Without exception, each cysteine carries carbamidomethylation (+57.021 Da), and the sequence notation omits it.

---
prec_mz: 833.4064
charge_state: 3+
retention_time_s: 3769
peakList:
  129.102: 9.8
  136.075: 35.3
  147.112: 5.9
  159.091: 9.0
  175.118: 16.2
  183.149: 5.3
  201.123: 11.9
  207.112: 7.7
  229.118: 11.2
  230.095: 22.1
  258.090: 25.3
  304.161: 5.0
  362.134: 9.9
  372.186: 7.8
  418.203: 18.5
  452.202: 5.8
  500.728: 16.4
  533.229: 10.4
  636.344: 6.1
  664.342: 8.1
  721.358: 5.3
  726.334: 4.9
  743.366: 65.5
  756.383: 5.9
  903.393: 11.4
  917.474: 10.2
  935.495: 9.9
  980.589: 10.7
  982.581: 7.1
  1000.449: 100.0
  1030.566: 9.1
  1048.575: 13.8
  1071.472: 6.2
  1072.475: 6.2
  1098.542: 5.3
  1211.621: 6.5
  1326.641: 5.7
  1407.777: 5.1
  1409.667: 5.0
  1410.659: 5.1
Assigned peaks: 136.075 immonium Y, 175.118 y1, 201.123 a2, 229.118 b2, 230.095 int(PC-CO), 258.090 int(PC), 304.161 y2, 372.186 y6^2, 418.203 y3, 452.202 y7^2, 500.728 y8^2, 533.229 y4, 636.344 a6, 664.342 b6, 721.358 b7, 726.334 y6-NH3, 743.366 y6, 903.393 y7, 917.474 b9-H2O, 935.495 b9, 1000.449 y8, 1030.566 b10-H2O, 1048.575 b10
Top candidate: VEANLHGLTLYDTAPCPIN(deam)NER
Estimated confidence: strong, 95%
Lower-ranked matches: none
PTMs: deamidation on N19; Formula: C107H168N30O37S; Calculated monoisotopic mass: 2497.1907 Da; Bonds covered: 12 of 21; Protein's organism: Homo sapiens; Order taken from the database: V1-E2, A3-H6, L8-T9, Y11-A14, P17-I18

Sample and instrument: The sample analysed here came from Homo sapiens. Recorded for this sample: clinical group: histologically normal; time: adult; material: B cells; extract: basic reversed-phase peptide fractionation; method: basic reversed-phase fractionation, LTQ Orbitrap Elite; fraction: 11. Cleavage enzyme: trypsin. Fragmentation | HCD.